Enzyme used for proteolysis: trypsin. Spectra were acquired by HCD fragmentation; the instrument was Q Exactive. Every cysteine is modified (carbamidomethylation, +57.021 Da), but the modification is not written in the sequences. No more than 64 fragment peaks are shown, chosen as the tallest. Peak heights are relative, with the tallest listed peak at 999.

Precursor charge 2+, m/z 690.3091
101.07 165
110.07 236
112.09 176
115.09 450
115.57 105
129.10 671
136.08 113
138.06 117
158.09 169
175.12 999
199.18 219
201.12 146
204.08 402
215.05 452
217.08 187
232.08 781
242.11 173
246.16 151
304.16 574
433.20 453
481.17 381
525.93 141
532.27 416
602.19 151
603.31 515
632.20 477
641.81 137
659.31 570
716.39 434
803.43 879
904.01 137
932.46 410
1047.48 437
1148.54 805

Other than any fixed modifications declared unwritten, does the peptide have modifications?
No modifications to list.

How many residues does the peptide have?
It contains 12 residues.

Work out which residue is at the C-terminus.
It is arginine (R).

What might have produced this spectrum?
ACTDESLAVEER (0.99)

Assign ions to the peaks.
112.09 is R-NH3 immonium, 158.09 is y1-NH3, 175.12 is y1, 201.12 is internal SL, 204.08 is a2, 217.08 is internal TD, 232.08 is b2, 304.16 is y2, 433.20 is y3, 532.27 is y4, 603.31 is y5, 716.39 is y6, 803.43 is y7, 932.46 is y8, 1047.48 is y9, 1148.54 is y10

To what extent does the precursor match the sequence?
With a calculated m/z of 690.3090, the error comes to +0.1 ppm.

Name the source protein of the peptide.
Zinc finger C3H1 domain-containing protein (ZFC3H1, O60293), residues 1586 to 1597.